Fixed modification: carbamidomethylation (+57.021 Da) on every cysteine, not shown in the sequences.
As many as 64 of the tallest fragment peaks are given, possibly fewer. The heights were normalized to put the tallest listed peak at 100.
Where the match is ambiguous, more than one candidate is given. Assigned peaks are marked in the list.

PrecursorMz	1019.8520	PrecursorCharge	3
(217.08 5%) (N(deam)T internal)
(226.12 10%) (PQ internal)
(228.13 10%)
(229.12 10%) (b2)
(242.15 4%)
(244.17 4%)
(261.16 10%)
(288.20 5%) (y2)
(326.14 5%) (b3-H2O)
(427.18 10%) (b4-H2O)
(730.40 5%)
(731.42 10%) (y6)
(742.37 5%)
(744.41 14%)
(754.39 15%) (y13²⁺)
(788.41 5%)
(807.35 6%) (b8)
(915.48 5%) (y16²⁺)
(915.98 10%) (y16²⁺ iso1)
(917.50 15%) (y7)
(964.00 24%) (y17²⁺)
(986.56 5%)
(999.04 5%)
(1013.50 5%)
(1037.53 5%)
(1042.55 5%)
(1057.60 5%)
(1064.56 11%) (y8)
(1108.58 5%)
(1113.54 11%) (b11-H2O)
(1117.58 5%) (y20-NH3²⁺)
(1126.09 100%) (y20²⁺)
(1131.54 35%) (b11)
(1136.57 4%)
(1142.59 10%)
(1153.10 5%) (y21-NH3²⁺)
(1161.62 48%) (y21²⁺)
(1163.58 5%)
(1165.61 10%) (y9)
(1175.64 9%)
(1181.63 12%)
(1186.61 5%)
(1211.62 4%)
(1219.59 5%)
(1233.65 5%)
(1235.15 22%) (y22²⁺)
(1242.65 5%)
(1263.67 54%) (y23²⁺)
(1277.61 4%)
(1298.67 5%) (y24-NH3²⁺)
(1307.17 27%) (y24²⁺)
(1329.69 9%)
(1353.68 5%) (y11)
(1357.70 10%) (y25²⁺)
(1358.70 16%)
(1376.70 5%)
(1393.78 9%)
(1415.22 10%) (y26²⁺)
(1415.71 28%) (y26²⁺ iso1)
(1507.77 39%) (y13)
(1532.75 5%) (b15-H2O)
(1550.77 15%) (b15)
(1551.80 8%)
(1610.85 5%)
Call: EVN(deam)TSGFAPARPPPQPGSTTFWAWSVLR, 0.90
Modifications: deamidation on N3
Elemental formula: C141H205N37O40
Calculated monoisotopic mass: 3056.5145 Da
Precursor mass error: +6.4 ppm
Backbone bonds with an ion: 16 of 27
Protein match: Immunoglobulin delta heavy chain (P0DOX3)
Location: 443-470
Precursor neutral mass: 3056.534 Da
Order taken from the database: E1-V2, P9-R11, P13-Q15, P16-G17, S18-T19, A23-V26, L27-R28

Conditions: Taxon: Homo sapiens. Recorded for this sample: material: lung tissue; clinical group: lung adenocarcinoma tumor; method: nanoLC-MS/MS, Q Exactive Plus, data-dependent, label-free. Digested with trypsin. Fragment ions were generated by HCD.